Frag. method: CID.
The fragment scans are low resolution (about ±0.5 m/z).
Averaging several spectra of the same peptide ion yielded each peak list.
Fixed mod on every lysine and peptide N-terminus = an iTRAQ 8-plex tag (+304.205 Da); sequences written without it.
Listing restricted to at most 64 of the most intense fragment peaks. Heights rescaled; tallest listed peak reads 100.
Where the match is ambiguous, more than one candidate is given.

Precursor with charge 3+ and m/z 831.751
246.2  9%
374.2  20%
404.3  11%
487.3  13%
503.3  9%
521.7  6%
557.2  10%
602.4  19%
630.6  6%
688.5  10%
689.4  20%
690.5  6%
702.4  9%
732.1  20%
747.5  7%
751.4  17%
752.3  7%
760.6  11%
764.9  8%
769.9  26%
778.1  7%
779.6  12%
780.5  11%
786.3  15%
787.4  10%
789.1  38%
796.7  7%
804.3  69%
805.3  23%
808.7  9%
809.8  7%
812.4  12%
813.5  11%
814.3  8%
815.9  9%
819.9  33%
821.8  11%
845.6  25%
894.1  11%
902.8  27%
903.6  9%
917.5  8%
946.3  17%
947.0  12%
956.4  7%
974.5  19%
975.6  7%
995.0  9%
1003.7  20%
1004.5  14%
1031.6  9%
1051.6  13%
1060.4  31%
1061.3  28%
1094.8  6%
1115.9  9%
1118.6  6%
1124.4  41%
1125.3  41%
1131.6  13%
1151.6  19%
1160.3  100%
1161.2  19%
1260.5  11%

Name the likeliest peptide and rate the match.
VVQAEATGAEDSGGIDSDLQAR
Est. probability: 0.99

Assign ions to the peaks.
- 246.2: y2
- 374.2: y3
- 487.3: y4
- 602.4: y5
- 689.4: y6
- 804.3: y7
- 917.5: y8
- 974.5: y9
- 1031.6: y10
- 1118.6: y11
- 796.7: y16^2
- 404.3: b1
- 503.3: b2
- 702.4: b4
- 1131.6: b9
- 1260.5: b10
- 688.5: b11^2
- 732.1: b12^2
- 760.6: b13^2
- 789.1: b14^2
- 845.6: b15^2
- 946.3: b17^2
- 1060.4: b19^2
- 1124.4: b20^2
- 1160.3: b21^2
- 956.4: y9-18
- 751.4: b13-18^2
- 894.1: b16-18^2
- 995.0: b18-18^2
- 1051.6: b19-18^2
- 1003.7: b7 or b18^2
- 690.5: y6 13C
- 805.3: y7 13C